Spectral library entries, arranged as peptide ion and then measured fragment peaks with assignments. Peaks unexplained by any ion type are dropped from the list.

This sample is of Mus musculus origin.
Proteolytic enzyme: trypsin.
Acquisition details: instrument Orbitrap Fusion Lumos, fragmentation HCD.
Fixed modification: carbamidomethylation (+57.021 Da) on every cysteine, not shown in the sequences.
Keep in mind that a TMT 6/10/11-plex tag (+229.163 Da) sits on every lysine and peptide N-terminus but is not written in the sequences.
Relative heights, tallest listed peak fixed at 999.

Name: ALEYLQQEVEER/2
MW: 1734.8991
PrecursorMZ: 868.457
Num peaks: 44
136.076 77 immonium Y
158.092 87 y1-NH3
175.119 510 y1
230.170 760 cleaved tag
240.098 90 int(QE-H2O)
242.150 76 int(LQ)
243.134 66 int(LE)
257.125 60 int(QQ)
258.109 93 int(QE)
273.213 359 a1
287.135 62 y2-NH3
301.208 683 b1
304.162 505 y2
386.167 57 int(QQE)
386.297 134 a2
406.198 77 int(LEY)
414.292 352 b2
433.204 65 y3
515.340 149 a3
532.273 342 y4
543.335 887 b3
661.315 88 y5
678.403 169 a4
706.398 999 b4
772.348 64 y6-NH3
789.374 142 y6
791.487 122 a5
819.482 703 b5
859.452 65 prec-H2O²⁺
859.945 90 prec-NH3²⁺
900.408 90 y7-NH3
917.433 233 y7
919.546 90 a6
947.540 527 b6
1030.517 323 y8
1075.599 211 b7
1187.614 59 b8-NH3
1193.580 654 y9
1204.641 335 b8
1303.710 96 b9
1304.613 70 y10-H2O
1322.622 485 y10
1432.753 94 b10
1435.707 560 y11
Probability correct: 0.99